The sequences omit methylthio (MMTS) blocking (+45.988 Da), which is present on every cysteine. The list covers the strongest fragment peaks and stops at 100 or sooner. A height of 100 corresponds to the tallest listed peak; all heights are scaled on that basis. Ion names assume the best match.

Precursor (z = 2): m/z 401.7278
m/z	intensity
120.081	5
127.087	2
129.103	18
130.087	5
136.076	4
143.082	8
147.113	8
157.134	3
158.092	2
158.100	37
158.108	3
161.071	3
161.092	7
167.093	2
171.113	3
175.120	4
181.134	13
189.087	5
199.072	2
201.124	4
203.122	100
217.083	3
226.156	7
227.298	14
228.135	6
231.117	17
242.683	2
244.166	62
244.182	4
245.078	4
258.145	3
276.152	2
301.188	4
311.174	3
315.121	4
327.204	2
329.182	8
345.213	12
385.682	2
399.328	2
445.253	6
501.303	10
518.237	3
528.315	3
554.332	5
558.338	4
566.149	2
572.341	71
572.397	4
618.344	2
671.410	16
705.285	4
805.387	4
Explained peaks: 147.113 is y1 +K; 244.166 is y2 +P; 345.213 is y3 +T; 501.303 is y5 +GV; 572.341 is y6 +A; 671.410 is y7 +V; 231.117 is b2 +MV; 129.103 is y1-18; 130.087 is y1-17; 226.156 is y2-18; 327.204 is y3-18; 554.332 is y6-18; 203.122 is a2; 171.113 is internal VA; 201.124 is internal VT; 228.135 is internal VAG; 258.145 is internal GVT; 329.182 is internal AGVT
Peptide candidates:
- MVAGVTPK (99%)
Chemical formula: C35H63N9O10S; Monoisotopic mass: 801.4419 Da; Mass error: -1.0 ppm; Measured neutral mass: 801.441 Da

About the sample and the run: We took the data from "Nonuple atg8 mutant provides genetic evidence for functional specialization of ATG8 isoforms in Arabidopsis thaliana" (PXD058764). The biological material was derived from Arabidopsis thaliana. Sample conditions: strain: Col-0; material: seedlings, 7-day-old; extract: streptavidin pull-down of biotinylated proteins, on-bead trypsin digest. Protease used: trypsin. Acquisition details: instrument Orbitrap Exploris 480, fragmentation HCD.